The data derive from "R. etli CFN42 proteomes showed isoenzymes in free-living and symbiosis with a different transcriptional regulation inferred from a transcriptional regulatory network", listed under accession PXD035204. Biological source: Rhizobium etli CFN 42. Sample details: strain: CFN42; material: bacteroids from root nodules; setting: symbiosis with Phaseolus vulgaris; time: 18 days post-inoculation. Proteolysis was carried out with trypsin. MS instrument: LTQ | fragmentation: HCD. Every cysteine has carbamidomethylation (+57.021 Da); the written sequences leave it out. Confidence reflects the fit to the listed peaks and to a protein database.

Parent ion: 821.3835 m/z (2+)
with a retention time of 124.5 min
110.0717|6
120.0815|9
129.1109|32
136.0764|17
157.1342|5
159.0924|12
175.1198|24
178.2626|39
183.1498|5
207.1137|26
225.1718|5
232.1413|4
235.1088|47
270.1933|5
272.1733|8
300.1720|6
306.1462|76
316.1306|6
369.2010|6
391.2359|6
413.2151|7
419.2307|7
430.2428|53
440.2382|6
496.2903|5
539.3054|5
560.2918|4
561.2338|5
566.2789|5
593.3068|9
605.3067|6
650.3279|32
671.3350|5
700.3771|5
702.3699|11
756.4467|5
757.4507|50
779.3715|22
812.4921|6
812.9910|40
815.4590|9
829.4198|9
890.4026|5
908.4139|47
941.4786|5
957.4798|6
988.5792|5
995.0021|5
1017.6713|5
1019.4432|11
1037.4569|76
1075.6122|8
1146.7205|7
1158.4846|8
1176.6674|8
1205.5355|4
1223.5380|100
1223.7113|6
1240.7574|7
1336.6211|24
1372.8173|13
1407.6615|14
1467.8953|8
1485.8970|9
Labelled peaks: 175.1198 -> y1 +R, 232.1413 -> y2 +G, 430.2428 -> y4 +PT, 593.3068 -> y5 +Y, 650.3279 -> y6 +G, 779.3715 -> y7 +E, 908.4139 -> y8 +E, 1037.4569 -> y9 +E, 1223.5380 -> y10 +W, 1336.6211 -> y11 +L, 1407.6615 -> y12 +A, 235.1088 -> b2 +AY, 306.1462 -> b3 +A, 419.2307 -> b4 +L, 605.3067 -> b5 +W, 413.2151 -> y4-NH3, 890.4026 -> y8-H2O, 1019.4432 -> y9-H2O, 1205.5355 -> y10-H2O, 207.1137 -> a2, 391.2359 -> a4, 300.1720 -> int. LW, 316.1306 -> int. WE, 136.0764 -> Y immonium, 159.0924 -> W immonium
ID: AYALWEEEGYPTGR
Certainty: 99%
Lower-ranked matches: none close
Theoretical neutral mass: 1640.7471 Da; Precursor mass error: +3.3 ppm; Matched intensity: 62%; Bond coverage: 11 of 13; Measured neutral mass: 1640.752 Da; Residues whose order the peaks leave open: A1-Y2, P11-T12